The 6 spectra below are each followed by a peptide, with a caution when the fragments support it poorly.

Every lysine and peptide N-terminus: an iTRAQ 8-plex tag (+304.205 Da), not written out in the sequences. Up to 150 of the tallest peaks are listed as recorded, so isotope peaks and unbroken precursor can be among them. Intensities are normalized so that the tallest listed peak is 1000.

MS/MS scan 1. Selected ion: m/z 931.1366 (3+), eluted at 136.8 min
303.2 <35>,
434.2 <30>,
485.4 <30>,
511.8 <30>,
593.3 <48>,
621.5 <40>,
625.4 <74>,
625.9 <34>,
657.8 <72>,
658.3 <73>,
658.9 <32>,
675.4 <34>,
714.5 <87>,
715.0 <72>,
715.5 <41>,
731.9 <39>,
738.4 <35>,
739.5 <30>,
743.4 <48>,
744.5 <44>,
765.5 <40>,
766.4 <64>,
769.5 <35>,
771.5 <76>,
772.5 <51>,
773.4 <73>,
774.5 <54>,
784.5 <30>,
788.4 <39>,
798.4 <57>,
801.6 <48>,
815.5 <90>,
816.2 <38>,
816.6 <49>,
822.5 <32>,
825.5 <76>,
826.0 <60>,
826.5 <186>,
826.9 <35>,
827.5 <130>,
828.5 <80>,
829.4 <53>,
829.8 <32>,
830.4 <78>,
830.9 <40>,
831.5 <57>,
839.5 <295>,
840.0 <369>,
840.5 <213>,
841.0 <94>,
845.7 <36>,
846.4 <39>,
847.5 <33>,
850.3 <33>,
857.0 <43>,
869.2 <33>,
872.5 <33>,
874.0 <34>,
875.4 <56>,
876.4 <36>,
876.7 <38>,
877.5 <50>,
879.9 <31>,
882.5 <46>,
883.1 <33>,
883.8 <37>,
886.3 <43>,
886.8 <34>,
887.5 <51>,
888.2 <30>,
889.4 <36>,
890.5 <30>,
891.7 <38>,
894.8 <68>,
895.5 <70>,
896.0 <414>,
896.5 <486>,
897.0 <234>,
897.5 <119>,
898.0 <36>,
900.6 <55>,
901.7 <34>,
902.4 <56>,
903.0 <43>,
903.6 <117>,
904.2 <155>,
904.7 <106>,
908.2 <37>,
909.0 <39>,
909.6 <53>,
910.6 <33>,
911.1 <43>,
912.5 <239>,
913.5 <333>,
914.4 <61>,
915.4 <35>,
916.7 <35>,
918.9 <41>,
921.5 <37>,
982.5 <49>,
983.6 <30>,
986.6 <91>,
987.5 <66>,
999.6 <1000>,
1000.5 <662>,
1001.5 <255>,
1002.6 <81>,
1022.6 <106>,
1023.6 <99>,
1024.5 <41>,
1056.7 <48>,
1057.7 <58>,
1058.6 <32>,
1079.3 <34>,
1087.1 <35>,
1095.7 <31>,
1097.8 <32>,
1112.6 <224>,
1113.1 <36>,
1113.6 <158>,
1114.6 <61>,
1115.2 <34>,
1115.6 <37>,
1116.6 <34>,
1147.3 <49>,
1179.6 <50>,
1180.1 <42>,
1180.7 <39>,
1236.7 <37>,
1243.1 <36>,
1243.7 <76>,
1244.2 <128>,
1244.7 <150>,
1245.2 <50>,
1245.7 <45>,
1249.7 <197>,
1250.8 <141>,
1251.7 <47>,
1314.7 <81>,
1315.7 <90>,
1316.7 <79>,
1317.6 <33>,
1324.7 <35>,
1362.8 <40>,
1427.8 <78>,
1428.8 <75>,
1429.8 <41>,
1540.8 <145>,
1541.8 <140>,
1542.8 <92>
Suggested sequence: EQQNAFYEILHLPN(deam)LNEEQR picked at isotope +1
Conf.: strong, 85%
Next best: anything else - very weak, 15%
Fragment matches: y2 = 303.2 | y5 = 675.4 | y6 = 788.4 | y7 = 903.6 | y8 = 1000.5 | y9 = 1113.6 | b5 = 875.4 | b6 = 1022.6 | b8 = 1314.7 | b9 = 1427.8 | b9++ = 714.5 | b10 = 1540.8 | b11++ = 839.5 | b12++ = 896.0 | b18++ = 1244.7 | y8-H2O = 982.5 | b5 isotope = 876.4 | y8-H2O isotope = 983.6 | y8 isotope = 1001.5 | y9 isotope = 1114.6 | b9 isotope = 1428.8 | b10 isotope = 1541.8

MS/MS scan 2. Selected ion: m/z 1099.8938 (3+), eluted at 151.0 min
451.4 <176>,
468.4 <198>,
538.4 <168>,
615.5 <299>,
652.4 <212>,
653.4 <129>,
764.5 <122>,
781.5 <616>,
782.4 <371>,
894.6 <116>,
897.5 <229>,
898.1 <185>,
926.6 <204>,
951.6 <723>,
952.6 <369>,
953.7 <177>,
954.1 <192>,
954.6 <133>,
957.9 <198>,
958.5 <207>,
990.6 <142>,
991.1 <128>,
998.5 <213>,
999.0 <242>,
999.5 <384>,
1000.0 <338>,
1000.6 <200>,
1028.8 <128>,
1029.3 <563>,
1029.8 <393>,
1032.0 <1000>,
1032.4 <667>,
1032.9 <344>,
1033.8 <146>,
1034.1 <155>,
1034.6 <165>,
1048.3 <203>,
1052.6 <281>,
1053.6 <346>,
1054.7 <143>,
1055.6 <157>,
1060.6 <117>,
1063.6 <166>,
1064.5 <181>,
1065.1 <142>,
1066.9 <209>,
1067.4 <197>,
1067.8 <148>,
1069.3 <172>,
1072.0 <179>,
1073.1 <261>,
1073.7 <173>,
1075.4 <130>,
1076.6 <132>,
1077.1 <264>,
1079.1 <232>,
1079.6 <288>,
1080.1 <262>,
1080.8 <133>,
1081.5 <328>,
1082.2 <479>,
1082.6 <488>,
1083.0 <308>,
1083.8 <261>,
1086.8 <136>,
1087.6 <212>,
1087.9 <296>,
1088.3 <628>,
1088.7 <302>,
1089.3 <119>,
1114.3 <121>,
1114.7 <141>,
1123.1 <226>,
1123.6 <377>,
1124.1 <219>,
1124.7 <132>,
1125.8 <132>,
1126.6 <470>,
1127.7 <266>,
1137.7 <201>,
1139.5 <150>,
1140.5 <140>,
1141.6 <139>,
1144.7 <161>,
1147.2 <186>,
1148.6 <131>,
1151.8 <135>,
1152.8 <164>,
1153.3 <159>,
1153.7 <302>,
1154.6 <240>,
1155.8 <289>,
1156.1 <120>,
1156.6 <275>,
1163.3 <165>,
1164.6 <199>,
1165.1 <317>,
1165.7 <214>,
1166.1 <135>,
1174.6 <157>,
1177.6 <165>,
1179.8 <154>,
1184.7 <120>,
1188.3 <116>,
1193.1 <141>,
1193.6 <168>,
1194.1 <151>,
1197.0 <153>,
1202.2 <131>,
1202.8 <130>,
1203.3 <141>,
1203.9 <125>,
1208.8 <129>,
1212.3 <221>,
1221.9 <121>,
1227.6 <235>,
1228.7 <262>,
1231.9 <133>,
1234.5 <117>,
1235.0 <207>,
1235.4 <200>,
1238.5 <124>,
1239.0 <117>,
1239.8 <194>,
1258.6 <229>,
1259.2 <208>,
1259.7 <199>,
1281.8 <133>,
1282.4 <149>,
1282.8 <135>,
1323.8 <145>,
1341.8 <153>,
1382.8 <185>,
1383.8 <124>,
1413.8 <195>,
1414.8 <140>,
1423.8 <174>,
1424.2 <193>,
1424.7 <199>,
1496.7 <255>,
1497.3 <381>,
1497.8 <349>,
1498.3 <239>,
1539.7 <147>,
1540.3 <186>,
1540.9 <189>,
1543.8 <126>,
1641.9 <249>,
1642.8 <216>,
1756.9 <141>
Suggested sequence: YFPDVTVTWEVDGTTQTTGIENSK picked at isotope +1
Conf.: moderate, 80%
Next best: anything else - very weak, 20%
Fragment matches: y1 = 451.4 | y2 = 538.4 | y3 = 652.4 | y4 = 781.5 | y5 = 894.6 | y6 = 951.6 | y7 = 1052.6 | y8 = 1153.7 | y9 = 1281.8 | y10 = 1382.8 | y12 = 1540.9 | y22++ = 1341.8 | b1 = 468.4 | b2 = 615.5 | b5 = 926.6 | b7 = 1126.6 | b8 = 1227.6 | b9 = 1413.8 | b11 = 1641.9 | b12 = 1756.9 | b17++ = 1123.1 | b19++ = 1202.2 | b23++ = 1423.8 | y4-NH3 = 764.5 | b15-H2O++ = 999.5 | y4 isotope = 782.4 | y6 isotope = 952.6 | b7 isotope = 1127.7 | y8 isotope = 1154.6 | y10 isotope = 1383.8 | b9 isotope = 1414.8 | b11 isotope = 1642.8

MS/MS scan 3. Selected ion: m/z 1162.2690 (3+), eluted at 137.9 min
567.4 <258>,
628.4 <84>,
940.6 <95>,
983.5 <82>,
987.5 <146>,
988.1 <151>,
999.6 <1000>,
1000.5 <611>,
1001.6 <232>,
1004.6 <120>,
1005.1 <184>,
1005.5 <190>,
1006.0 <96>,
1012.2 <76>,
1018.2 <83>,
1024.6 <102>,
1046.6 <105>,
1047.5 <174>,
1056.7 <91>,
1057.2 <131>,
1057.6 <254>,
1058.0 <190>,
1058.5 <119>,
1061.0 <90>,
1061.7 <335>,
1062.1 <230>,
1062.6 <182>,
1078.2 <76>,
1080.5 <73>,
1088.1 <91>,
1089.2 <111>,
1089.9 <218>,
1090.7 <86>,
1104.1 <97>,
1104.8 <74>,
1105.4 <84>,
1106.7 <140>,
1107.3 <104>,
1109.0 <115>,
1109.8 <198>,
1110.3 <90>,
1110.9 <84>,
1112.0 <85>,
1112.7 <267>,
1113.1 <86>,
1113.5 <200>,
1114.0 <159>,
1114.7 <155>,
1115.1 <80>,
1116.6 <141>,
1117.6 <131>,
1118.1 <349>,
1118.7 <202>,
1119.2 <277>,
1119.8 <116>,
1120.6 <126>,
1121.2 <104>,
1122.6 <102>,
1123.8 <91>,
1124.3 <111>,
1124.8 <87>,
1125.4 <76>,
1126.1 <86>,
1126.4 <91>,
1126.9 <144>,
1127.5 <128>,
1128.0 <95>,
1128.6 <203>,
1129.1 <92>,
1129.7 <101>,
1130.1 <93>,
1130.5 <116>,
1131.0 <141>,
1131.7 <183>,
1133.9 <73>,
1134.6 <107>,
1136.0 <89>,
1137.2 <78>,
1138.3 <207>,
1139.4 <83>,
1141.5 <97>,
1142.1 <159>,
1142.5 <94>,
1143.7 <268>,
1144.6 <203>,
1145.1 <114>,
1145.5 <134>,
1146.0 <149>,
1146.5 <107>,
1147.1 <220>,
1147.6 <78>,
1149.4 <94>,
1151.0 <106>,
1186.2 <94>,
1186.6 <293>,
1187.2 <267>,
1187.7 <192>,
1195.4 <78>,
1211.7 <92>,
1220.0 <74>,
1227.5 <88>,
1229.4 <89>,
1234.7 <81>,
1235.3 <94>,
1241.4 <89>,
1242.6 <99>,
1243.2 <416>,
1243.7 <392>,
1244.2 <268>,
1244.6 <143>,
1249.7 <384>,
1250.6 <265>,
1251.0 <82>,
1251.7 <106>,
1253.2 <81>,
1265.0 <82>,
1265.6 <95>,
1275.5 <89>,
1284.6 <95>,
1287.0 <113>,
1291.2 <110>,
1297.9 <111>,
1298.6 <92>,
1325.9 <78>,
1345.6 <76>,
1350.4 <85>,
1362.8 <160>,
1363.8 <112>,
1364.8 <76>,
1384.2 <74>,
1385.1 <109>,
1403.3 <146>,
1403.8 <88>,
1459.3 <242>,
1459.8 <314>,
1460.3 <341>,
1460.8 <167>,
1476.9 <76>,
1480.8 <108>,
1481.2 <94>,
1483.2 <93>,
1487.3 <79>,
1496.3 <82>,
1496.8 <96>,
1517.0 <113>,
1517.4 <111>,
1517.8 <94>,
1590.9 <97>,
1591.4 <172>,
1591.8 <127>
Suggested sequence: FN(deam)KEQQNAFYEILHLPNLNEEQ(deam)R
Conf.: very weak, 30%
Next best: FN(deam)KEQQNAFYEILHLPNLN(deam)EEQR - very weak, 25%; FN(deam)KEQQNAFYEILHLPN(deam)LNEEQR - very weak, 20%; anything else - very weak, 25%
Too few site-determining ions to place the modification firmly.
Fragment matches, assuming the first: y8 = 1000.5 | y9 = 1113.5 | y10 = 1250.6 | y12 = 1476.9 | y21++ = 1459.8 | y22++ = 1517.4 | b2 = 567.4 | b3 = 999.6 | b4 = 1128.6 | b11++ = 1005.1 | b12++ = 1061.7 | b13++ = 1118.1 | b14++ = 1186.6 | b15++ = 1243.2 | b21++ = 1591.4 | y11-H2O = 1345.6 | b7-H2O = 1480.8 | y8 isotope = 1001.6

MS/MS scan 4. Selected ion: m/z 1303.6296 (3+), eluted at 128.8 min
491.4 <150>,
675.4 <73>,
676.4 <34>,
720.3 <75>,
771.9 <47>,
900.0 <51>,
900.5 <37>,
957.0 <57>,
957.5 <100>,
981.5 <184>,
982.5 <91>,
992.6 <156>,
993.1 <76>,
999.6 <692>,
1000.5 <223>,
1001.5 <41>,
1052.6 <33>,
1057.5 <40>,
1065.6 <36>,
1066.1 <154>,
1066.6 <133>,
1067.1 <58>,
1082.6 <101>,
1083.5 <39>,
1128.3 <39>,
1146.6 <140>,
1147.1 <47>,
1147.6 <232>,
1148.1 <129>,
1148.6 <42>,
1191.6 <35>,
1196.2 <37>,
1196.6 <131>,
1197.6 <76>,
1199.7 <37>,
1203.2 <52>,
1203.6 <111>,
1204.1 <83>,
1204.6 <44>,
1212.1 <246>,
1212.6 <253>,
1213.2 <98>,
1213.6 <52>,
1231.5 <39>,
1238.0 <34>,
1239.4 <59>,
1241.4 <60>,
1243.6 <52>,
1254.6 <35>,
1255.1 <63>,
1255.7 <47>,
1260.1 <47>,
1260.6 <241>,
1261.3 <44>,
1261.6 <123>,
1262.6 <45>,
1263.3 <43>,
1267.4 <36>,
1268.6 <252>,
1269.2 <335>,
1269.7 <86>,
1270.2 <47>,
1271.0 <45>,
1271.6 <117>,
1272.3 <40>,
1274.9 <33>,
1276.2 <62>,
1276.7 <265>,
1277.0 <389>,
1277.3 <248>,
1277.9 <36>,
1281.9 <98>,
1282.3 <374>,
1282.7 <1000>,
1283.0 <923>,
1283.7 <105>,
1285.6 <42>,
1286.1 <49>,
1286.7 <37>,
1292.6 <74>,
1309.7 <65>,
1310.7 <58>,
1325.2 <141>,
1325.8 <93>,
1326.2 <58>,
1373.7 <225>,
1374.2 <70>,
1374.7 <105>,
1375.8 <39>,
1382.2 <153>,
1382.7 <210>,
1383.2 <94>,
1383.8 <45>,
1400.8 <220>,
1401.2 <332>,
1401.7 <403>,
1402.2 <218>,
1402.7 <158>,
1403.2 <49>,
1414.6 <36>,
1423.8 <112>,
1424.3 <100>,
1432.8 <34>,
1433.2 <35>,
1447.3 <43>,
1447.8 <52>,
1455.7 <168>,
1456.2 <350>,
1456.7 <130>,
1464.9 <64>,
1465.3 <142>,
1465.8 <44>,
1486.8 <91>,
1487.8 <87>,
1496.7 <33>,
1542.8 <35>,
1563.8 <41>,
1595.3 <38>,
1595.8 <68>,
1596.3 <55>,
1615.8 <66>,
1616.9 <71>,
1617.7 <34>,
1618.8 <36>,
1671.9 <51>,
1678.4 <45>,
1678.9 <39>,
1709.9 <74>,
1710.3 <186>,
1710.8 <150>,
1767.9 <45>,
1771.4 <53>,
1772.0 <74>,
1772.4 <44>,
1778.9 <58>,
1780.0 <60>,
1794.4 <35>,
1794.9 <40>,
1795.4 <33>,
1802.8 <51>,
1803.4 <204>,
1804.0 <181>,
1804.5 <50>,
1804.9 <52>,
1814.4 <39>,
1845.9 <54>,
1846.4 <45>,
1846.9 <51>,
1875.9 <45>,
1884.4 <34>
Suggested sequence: ADNN(deam)FNKEQQNAFYEILNM(ox)PNLNEEQR
Conf.: very weak, 35%
Next best: ADNNFN(deam)KEQQNAFYEILNM(ox)PNLNEEQR - very weak, 30%; ADN(deam)NFNKEQQNAFYEILNM(ox)PNLNEEQR - very weak, 30%
Too few site-determining ions to place the modification firmly.
Fragment matches, assuming the first: y5 = 675.4 | y8 = 999.6 | y9 = 1146.6 | y10 = 1260.6 | y11 = 1373.7 | y12 = 1486.8 | y13 = 1615.8 | y14 = 1778.9 | y21++ = 1464.9 | y23++ = 1595.3 | y25++ = 1709.9 | b2 = 491.4 | b4 = 720.3 | b6 = 981.5 | b8 = 1542.8 | b12++ = 992.6 | b13++ = 1066.1 | b14++ = 1147.6 | b15++ = 1212.1 | b16++ = 1268.6 | b17++ = 1325.2 | b18++ = 1382.2 | b25++ = 1804.0 | b19++ or y21-H2O++ = 1455.7 | y5 isotope = 676.4 | b6 isotope = 982.5 | y8 isotope = 1000.5 | y12 isotope = 1487.8 | y13 isotope = 1616.9 | y14 isotope = 1780.0

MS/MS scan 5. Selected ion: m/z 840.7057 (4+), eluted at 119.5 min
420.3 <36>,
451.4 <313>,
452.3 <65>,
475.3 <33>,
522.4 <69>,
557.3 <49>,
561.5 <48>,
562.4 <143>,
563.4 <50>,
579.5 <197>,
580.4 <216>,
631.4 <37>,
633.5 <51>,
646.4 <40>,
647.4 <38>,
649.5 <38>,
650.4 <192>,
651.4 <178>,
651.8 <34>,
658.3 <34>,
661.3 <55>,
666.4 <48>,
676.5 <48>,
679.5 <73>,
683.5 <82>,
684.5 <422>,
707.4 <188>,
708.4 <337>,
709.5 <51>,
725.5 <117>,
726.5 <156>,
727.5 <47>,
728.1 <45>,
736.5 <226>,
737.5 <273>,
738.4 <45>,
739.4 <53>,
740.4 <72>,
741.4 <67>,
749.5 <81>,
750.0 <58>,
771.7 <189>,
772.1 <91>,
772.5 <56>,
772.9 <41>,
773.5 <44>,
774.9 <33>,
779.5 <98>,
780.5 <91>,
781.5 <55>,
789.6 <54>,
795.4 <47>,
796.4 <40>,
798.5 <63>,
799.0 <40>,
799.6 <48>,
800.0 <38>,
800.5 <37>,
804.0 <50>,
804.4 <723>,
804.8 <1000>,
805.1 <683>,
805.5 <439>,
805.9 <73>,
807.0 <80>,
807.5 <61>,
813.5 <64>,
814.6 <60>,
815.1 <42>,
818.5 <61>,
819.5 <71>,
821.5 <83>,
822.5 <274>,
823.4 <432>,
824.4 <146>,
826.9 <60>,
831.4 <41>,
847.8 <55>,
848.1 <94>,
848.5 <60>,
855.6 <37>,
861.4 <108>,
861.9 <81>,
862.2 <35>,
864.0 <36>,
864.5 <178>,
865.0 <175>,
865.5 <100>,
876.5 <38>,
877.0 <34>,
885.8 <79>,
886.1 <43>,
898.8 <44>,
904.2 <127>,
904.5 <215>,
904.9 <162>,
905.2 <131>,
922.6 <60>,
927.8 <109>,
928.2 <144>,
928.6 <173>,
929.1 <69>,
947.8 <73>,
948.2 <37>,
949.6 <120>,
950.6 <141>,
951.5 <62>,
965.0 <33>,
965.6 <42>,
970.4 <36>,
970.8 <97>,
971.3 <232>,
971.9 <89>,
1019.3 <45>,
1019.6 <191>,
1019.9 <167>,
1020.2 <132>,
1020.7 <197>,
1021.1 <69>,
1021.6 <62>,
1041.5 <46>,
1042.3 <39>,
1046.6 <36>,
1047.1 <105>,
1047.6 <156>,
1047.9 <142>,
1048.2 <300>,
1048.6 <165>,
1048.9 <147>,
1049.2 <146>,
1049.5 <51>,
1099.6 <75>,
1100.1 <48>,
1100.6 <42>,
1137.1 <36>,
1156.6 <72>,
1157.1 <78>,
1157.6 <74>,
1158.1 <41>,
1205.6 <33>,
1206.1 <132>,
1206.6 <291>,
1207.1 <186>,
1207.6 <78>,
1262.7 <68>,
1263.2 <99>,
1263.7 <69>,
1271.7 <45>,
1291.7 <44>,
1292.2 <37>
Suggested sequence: N(deam)GFIQSLKDDPSQSANVLGEAQK
Conf.: moderate, 75%
Next best: NGFIQ(deam)SLKDDPSQSANVLGEAQK - very weak, 15%
Too few site-determining ions to place the modification firmly.
Fragment matches, assuming the first: y1 = 451.4 | y2 = 579.5 | y3 = 650.4 | y4 = 779.5 | y6 = 949.6 | b1 = 420.3 | b4 = 737.5 | b8++ = 749.5 | b10++ = 864.5 | b13++ = 1020.7 | b17++ = 1206.6 | y2-NH3 = 562.4 | y5-H2O = 818.5 | b7-H2O = 1047.6 | b11-H2O++ = 904.2 | b7-NH3 or y7 = 1048.6 | y1 isotope = 452.3 | y2-NH3 isotope = 563.4 | b4 isotope = 738.4

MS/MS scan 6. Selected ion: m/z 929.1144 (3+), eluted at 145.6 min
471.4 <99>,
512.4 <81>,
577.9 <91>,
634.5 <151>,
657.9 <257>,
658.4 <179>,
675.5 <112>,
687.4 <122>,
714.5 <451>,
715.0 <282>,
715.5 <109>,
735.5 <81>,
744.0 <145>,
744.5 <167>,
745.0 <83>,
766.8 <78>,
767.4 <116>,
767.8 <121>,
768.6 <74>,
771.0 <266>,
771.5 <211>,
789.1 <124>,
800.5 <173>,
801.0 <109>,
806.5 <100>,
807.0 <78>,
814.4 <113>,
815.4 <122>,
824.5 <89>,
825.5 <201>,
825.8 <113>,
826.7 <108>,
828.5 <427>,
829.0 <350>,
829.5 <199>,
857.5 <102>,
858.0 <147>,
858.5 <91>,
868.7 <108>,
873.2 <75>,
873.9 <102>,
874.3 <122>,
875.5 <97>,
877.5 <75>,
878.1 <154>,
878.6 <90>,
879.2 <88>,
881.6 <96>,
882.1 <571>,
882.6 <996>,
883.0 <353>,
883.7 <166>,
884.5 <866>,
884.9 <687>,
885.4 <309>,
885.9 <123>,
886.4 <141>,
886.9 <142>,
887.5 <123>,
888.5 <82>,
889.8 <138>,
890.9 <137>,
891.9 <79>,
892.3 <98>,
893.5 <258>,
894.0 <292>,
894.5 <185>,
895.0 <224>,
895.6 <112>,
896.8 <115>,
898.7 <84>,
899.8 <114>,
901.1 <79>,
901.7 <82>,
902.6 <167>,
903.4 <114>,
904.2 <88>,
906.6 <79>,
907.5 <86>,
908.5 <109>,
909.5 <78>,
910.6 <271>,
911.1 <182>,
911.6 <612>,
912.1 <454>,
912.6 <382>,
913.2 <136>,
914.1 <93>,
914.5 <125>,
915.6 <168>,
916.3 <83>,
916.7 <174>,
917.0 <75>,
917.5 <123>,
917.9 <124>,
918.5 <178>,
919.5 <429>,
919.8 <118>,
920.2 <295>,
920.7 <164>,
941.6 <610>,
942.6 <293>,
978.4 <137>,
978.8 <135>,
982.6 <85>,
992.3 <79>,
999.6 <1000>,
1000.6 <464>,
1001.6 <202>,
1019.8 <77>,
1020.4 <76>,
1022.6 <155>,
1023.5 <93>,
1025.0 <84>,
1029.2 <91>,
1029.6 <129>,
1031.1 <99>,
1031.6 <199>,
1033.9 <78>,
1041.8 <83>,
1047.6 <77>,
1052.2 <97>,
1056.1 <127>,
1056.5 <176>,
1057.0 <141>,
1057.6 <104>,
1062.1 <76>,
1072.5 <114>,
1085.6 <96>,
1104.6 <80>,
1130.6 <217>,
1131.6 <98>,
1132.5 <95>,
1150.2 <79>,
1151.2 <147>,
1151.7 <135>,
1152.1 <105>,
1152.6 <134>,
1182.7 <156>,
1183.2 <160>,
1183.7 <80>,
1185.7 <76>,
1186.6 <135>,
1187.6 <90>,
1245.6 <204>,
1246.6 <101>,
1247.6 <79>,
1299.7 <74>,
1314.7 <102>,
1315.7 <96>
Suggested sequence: EQQNAFYEILN(deam)MPNLNEEQR
Conf.: moderate, 75%
Next best: EQQNAFYEILNMPN(deam)LNEEQR - very weak, 5%; anything else - very weak, 20%
Too few site-determining ions to place the modification firmly.
Fragment matches, assuming the first: y5 = 675.5 | y7 = 902.6 | y9 = 1130.6 | y10 = 1245.6 | y13++ = 801.0 | y14++ = 882.6 | b6 = 1022.6 | b7 = 1185.7 | b8 = 1314.7 | b10++ = 771.0 | b11++ = 828.5 | b12++ = 894.0 | b15++ = 1056.1 | b12-H2O++ = 884.9 | y8 or b14++ = 999.6 | y7 isotope = 903.4 | b6 isotope = 1023.5 | y9 isotope = 1131.6 | y10 isotope = 1246.6 | b8 isotope = 1315.7

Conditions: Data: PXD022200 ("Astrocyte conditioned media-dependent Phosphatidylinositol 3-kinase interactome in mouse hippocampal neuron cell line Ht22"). The analysed material came from Mus musculus. The study asks which proteins bind neuronal PI3K in response to astrocyte-secreted signals. Sample conditions: strain: Ht22; material: cells; extract: PI3K p85 immunoprecipitate; mixed channels: astrocyte conditioned media x3, cell-free media x3, blocking-peptide negative control. The proteins underwent trypsin digestion. Instrument: Orbitrap Fusion; fragmentation: CID. Fragment m/z values are accurate only to about 0.5.